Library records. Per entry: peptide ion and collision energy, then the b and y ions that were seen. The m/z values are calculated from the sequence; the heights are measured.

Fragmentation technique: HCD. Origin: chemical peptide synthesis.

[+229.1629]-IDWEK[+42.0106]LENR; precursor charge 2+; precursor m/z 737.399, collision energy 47
175.12 63 y1
289.16 58 y2
343.25 31 b1
418.20 8 y3
458.28 100 b2
531.29 7 y4
644.36 16 b3
701.39 13 y5
773.40 26 b4
830.44 3 y6
943.51 8 b5
1016.52 12 y7
1131.54 2 y8

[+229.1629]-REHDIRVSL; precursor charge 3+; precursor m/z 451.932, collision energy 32
110.07 10 immonium H
132.10 10 y1
193.64 10 b1(2+)
219.13 14 y2
258.16 14 b2(2+)
326.69 14 b3(2+)
384.20 100 b4(2+)
420.24 5 y7(2+)
440.75 5 b5(2+)
474.30 14 y4
587.39 38 y5
702.41 10 y6

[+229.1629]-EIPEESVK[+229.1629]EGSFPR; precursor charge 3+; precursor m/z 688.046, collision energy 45
175.12 17 y1
272.17 17 y2
359.21 100 b1
419.24 5 y3
472.30 40 b2
506.27 3 y4
525.30 2 y7(2+)
563.29 24 y5
569.35 2 b3
574.83 1 y8(2+)
618.35 5 y9(2+)
682.87 3 y10(2+)
685.90 3 b8(2+)
692.34 7 y6
698.39 9 b4
747.39 2 y11(2+)
750.42 4 b9(2+)
778.93 2 b10(2+)
795.92 11 y12(2+)
822.45 2 b11(2+)
827.43 8 b5
852.46 1 y13(2+)
914.47 8 b6
1013.54 3 b7
1049.59 3 y7
1148.66 1 y8
1235.69 3 y9
1364.74 2 y10
1493.78 2 y11
1590.83 5 y12

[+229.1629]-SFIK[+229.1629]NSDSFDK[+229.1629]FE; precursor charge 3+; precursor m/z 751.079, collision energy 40
148.06 7 y1
295.13 5 y2
317.20 90 b1
384.21 1 y4(2+)
464.27 100 b2
467.81 15 b4(2+)
524.83 14 b5(2+)
568.35 8 b6(2+)
577.35 52 b3
625.86 72 b7(2+)
652.39 86 y3
669.38 10 b8(2+)
742.91 5 b9(2+)
767.41 15 y4
800.42 33 b10(2+)
837.94 4 y10(2+)
914.48 7 y5
968.02 2 y12(2+)
1001.51 30 y6
1116.54 5 y7
1203.57 8 y8
1250.71 6 b7
1317.62 7 y9
1337.75 2 b8
1599.84 3 b10